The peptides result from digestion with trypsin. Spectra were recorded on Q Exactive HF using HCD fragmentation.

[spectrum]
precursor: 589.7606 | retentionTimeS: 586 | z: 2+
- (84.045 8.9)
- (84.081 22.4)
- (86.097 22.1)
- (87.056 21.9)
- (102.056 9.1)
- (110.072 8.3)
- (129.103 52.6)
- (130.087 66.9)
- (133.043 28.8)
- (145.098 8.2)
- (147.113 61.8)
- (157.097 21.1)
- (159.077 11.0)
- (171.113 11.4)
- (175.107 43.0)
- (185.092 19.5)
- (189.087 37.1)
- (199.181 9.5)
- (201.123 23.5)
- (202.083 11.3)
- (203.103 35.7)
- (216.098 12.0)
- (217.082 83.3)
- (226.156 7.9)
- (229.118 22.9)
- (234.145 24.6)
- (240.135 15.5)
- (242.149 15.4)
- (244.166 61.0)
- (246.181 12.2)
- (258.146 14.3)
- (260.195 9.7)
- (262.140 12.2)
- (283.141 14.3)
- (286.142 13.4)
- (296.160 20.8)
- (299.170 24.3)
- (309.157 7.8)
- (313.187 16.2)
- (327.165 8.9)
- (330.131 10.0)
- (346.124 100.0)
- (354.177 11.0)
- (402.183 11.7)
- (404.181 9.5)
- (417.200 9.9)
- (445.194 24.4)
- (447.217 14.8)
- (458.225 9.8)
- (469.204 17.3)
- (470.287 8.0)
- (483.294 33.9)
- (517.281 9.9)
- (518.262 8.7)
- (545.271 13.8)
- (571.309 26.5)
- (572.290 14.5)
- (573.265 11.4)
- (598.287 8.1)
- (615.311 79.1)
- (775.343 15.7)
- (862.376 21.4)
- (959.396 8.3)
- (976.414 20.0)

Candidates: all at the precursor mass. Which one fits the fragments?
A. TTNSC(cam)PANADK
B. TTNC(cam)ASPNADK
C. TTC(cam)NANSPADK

A
b and y ion matches: 10 for A, 6 for B and 4 for C.

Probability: 99%
Assignments: 84.081 -> imm. K-NH3 | 87.056 -> imm. N | 129.103 -> y1-H2O | 130.087 -> y1-NH3 | 133.043 -> imm. C(cam) | 147.113 -> y1 | 175.107 -> a2 | 185.092 -> b2-H2O | 203.103 -> b2 | 262.140 -> y2 | 283.141 -> internal PAN | 354.177 -> internal PANA | 404.181 -> b4 | 447.217 -> y4 | 469.204 -> internal PANAD | 518.262 -> y5 | 598.287 -> y6-NH3 | 615.311 -> y6 | 775.343 -> y7 | 862.376 -> y8 | 959.396 -> y9-NH3 | 976.414 -> y9